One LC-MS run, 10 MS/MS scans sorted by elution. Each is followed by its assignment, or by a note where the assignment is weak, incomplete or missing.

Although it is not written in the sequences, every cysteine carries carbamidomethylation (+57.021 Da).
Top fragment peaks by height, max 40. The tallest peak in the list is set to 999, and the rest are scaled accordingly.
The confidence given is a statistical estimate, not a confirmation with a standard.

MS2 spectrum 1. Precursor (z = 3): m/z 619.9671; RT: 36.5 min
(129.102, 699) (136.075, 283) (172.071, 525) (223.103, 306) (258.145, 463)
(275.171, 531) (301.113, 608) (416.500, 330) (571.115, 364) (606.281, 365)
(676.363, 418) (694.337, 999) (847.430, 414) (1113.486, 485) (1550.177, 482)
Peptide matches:
- NGEAVPEDEQISAKDQK, probability 90%
PTMs: none
Monoisotopic mass: 1856.8752 Da
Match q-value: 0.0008
Peak assignments: 275.171 y2, 676.363 y6, 694.337 y12++, 172.071 b2, 301.113 b3, 129.102 y1-H2O, 258.145 y2-NH3

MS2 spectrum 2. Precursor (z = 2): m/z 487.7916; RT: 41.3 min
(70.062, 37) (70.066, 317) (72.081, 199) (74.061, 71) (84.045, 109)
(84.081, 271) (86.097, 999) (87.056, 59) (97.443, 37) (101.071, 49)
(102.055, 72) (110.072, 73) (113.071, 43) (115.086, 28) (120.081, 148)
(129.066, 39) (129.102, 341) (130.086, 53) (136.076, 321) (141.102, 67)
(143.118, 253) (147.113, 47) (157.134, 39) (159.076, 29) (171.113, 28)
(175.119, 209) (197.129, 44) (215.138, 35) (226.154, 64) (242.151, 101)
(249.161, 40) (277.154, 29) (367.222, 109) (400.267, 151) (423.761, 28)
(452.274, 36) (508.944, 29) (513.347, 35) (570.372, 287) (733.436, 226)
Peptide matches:
- AGLYGLPKR, probability 99%
PTMs: none
Monoisotopic mass: 973.5709 Da
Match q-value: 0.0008
Peak assignments: 175.119 y1, 400.267 y3, 513.347 y4, 570.372 y5, 733.436 y6, 367.222 y6++, 423.761 y7++, 452.274 y8++, 129.066 b2, 242.151 b3, 101.071 a2, 143.118 int. GL-CO, 171.113 int. GL, 226.154 int. PK, 249.161 int. LY-CO, 277.154 int. LY, 70.066 immonium P, 84.081 immonium K-NH3, 86.097 immonium L/I, 136.076 immonium Y

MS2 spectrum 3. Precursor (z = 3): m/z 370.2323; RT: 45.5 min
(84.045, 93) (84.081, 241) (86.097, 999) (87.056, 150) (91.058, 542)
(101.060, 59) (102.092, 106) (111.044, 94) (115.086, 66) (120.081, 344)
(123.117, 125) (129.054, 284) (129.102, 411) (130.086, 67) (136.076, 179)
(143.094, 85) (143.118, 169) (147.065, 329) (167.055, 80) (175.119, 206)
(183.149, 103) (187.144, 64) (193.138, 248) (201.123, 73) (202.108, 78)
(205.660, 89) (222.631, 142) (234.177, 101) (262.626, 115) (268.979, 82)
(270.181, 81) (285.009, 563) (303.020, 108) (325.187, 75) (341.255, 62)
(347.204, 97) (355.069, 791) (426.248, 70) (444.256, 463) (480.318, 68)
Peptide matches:
- VKLPLNPTAR, probability 90%
PTMs: none
Monoisotopic mass: 1107.6764 Da
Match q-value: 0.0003
Peak assignments: 175.119 y1, 347.204 y3, 444.256 y4, 222.631 y4++, 341.255 b3, 426.248 y4-H2O, 325.187 int. PLN, 84.081 immonium K-NH3, 86.097 immonium L/I, 87.056 immonium N

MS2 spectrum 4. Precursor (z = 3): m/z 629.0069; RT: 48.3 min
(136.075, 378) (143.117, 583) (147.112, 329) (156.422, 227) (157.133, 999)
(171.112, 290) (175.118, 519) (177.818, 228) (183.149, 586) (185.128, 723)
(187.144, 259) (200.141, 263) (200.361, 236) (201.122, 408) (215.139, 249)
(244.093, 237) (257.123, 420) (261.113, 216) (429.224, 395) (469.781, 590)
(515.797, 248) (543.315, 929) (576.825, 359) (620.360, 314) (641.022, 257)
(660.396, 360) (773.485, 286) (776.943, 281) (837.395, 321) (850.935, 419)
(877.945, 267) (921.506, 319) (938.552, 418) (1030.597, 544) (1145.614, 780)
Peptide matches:
- LAGEGQAIDGAELSKGQLK, probability 90%
PTMs: none
Monoisotopic mass: 1883.9953 Da
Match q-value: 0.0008
Peak assignments: 147.112 y1, 660.396 y6, 773.485 y7, 1030.597 y10, 515.797 y10++, 1145.614 y11, 850.935 y17++, 185.128 b2, 877.945 y18-NH3++, 157.133 a2, 244.093 int. GEG, 257.123 int. GQA

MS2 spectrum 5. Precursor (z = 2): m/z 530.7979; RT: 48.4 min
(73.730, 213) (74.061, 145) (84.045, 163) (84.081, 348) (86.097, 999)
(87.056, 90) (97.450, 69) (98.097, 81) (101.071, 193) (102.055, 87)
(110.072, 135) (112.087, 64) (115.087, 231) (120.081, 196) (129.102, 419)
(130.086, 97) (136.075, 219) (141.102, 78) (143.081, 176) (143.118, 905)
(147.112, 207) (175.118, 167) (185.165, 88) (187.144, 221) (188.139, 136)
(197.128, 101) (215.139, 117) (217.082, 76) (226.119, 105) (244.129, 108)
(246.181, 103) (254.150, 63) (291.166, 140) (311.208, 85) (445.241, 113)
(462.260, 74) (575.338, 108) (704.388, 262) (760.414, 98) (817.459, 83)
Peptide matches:
- AATLELSEVK, probability 99%
PTMs: none
Monoisotopic mass: 1059.5812 Da
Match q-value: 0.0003
Peak assignments: 147.112 y1, 246.181 y2, 462.260 y4, 575.338 y5, 704.388 y6, 817.459 y7, 143.081 b2, 244.129 b3, 129.102 y1-H2O, 130.086 y1-NH3, 226.119 b3-H2O, 115.087 a2, 74.061 immonium T, 84.045 immonium E-H2O, 84.081 immonium K-NH3, 86.097 immonium L/I, 102.055 immonium E

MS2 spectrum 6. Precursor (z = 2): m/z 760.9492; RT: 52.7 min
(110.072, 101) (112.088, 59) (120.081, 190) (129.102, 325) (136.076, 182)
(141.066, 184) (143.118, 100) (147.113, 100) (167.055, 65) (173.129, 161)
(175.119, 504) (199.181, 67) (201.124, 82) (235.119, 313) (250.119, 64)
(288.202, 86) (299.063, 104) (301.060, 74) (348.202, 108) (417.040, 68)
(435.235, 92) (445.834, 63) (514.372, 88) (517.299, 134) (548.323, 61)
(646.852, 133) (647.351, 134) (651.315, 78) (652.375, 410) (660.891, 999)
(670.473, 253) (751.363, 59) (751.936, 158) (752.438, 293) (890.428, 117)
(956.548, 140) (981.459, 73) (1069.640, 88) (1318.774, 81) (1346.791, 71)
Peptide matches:
- SIPHITSDRLLIR, probability 99%
PTMs: none
Monoisotopic mass: 1519.8835 Da
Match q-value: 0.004
Peak assignments: 175.119 y1, 288.202 y2, 514.372 y4, 670.473 y5, 660.891 y11++, 201.124 b2, 435.235 b4, 548.323 b5, 1346.791 b12, 956.548 y8-NH3, 1069.640 y9-NH3, 652.375 y11-NH3++, 173.129 a2, 751.936 precursor-H2O++, 752.438 precursor-NH3++, 235.119 int. PH, 348.202 int. IPH, 651.315 int. PHITSD, 110.072 immonium H, 112.088 immonium R-NH3

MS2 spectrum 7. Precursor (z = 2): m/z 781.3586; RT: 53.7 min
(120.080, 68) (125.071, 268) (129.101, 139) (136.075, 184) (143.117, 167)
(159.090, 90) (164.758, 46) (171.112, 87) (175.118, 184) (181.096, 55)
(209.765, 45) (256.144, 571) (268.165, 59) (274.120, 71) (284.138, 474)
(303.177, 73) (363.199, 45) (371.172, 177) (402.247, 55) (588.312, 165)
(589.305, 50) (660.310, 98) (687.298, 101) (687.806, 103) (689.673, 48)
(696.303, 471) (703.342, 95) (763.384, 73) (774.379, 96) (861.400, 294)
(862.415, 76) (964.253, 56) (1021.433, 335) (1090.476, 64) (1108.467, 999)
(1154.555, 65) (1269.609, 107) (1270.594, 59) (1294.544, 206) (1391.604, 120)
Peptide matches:
- VAPWCGCAASGNRR, probability 90%
PTMs: only the fixed ones
Monoisotopic mass: 1560.7038 Da
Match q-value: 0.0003
Peak assignments: 175.118 y1, 1108.467 y10, 1294.544 y11, 1391.604 y12, 696.303 y12++, 171.112 b2, 268.165 b3, 687.298 y12-H2O++, 143.117 a2, 256.144 int. PW-CO, 284.138 int. PW, 159.090 immonium W, 687.806 y12-H2O++ isotope

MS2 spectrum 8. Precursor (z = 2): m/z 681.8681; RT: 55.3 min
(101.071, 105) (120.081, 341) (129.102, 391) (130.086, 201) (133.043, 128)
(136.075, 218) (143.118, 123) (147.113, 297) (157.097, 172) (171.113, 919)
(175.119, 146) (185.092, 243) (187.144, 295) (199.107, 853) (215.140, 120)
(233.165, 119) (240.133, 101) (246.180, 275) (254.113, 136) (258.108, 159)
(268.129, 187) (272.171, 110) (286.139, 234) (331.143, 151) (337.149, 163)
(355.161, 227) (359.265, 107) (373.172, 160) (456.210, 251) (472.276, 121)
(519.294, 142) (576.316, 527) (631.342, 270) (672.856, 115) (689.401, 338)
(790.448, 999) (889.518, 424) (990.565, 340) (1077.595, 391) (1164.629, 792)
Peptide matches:
- LDGSTKSEERLK, probability 65%
- LGDSTKSEERLK, probability 25%
Two adjacent residues could be the other way round.
Peak assignments (top candidate): 147.113 y1, 889.518 y7, 990.565 y8, 1077.595 y9, 286.139 b3, 373.172 b4, 129.102 y1-H2O, 130.086 y1-NH3, 268.129 b3-H2O, 355.161 b4-H2O, 456.210 b5-H2O, 672.856 precursor-H2O++

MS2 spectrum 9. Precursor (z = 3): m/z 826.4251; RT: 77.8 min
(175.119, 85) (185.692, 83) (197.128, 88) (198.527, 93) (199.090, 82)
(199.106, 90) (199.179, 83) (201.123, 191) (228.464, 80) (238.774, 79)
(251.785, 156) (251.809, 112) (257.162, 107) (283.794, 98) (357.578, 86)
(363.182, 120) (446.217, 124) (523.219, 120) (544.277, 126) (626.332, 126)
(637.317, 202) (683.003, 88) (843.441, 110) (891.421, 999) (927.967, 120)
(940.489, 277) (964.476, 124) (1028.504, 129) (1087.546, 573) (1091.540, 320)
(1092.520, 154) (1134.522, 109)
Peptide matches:
- AQLRDIQDFWISLPGTLCSEK, probability 90%
PTMs: only the fixed ones
Monoisotopic mass: 2476.2420 Da
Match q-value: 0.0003
Peak assignments: 363.182 y3, 523.219 y4, 891.421 y8, 446.217 y8++, 1091.540 y10, 940.489 b8, 1087.546 b9, 544.277 b9++, 637.317 b10++, 201.123 int. IS

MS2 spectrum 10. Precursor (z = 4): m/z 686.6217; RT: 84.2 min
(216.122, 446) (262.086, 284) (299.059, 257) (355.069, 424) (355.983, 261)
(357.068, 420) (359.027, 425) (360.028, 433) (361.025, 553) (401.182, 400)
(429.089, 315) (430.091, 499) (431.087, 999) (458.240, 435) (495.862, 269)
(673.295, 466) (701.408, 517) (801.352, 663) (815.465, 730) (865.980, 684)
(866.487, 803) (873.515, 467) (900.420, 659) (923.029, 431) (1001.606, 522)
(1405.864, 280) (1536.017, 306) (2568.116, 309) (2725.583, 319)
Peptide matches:
- TAHSFEQVLTDITDAIKLDSGVVKR, probability 90%
PTMs: none
Monoisotopic mass: 2742.4552 Da
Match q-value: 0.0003
Peak assignments: 873.515 y8, 1001.606 y9, 701.408 y13++, 815.465 y15++, 865.980 y16++, 673.295 b6, 801.352 b7, 401.182 b7++, 900.420 b8, 866.487 y16++ isotope

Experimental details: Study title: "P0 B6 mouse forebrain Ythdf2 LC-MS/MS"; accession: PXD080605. The sample was sourced from Mus musculus. The study identifies proteins that interact with the m6A reader Ythdf2 in newborn (P0) mouse forebrain, and asks how m6A loss changes these interactions. Forebrain lysates from Mettl14 Nestin-Cre conditional knockout and wild-type mice were immunoprecipitated with an anti-Ythdf2 antibody or with control IgG, and the bound proteins were analysed by LC-MS/MS. Forebrain lysate co-immunoprecipitated with Ythdf2 antibody or IgG on Protein A/G Dynabeads; SDS-PAGE, in-gel reduction, alkylation and trypsin/Lys-C digestion; C18 cleanup; nanoLC (PepMap C18, 50 cm) on a Q Exactive Plus. Recorded for this sample: strain: C57BL/6; material: forebrain; time: postnatal day 0; genotype: wild type; treatment: Ythdf2 antibody pull-down; extract: co-immunoprecipitation, in-gel digest. Peptides were generated by digestion with trypsin. The measurements used Q Exactive Plus as the mass spectrometer and HCD for fragmentation.